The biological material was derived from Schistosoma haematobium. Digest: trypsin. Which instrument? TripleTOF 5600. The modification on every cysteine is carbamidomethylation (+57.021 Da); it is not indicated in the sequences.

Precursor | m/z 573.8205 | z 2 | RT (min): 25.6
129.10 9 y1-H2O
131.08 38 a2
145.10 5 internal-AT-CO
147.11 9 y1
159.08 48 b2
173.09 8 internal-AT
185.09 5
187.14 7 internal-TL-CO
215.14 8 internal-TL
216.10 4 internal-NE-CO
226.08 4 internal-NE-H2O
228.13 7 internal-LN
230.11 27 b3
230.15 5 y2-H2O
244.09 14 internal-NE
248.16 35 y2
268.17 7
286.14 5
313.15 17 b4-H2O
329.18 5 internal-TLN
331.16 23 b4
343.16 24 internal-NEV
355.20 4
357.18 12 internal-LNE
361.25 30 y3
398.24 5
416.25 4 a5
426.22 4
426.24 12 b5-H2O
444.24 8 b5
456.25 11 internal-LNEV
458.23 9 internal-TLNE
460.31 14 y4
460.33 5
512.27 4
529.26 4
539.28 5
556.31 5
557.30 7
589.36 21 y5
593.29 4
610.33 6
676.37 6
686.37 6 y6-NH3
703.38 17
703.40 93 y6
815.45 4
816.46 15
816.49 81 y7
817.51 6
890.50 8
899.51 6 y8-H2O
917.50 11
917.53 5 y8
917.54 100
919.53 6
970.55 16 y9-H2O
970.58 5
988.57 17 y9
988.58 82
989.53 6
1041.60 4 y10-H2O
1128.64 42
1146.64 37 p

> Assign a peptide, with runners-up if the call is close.
SAATLNEVITK [very high, 99%]

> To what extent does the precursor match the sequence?
The m/z should be 573.8219 in theory, so the error is -2.4 ppm.

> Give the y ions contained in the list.
y1, y2, y3, y4, y5, y6, y7, y8 and y9.